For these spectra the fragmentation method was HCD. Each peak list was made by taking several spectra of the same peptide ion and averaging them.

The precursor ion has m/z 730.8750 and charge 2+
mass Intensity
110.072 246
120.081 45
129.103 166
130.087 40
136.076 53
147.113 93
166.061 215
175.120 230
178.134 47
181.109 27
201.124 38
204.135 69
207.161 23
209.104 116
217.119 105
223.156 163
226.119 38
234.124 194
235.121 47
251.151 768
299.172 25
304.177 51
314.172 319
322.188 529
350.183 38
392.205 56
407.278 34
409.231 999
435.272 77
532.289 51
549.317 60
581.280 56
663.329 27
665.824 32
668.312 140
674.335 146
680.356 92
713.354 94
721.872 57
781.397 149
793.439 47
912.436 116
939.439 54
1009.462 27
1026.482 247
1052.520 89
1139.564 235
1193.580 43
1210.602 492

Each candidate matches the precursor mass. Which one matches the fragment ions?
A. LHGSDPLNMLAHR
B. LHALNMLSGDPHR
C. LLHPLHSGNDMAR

LHALNMLSGDPHR, labeled B.

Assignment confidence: 99%
Ions assigned:
- y1, 175.120
- y3, 409.231
- y5, 581.280
- y6, 668.312
- y7, 781.397
- y8, 912.436
- y9, 1026.482
- y10, 1139.564
- y11, 1210.602
- y12++, 674.335
- b2, 251.151
- b3, 322.188
- b4, 435.272
- b5, 549.317
- b6, 680.356
- b7, 793.439
- b10, 1052.520
- y3-NH3, 392.205
- y9-NH3, 1009.462
- y11-NH3, 1193.580
- y12-NH3++, 665.824
- b3-H2O, 304.177
- b5-NH3, 532.289
- b6-NH3, 663.329
- a2, 223.156
- a4, 407.278
- parent-H2O++, 721.872
- internal HA-CO, 181.109
- internal LS, 201.124
- internal HA, 209.104
- internal PH, 235.121
- internal ALN, 299.172
- Imm-H, 110.072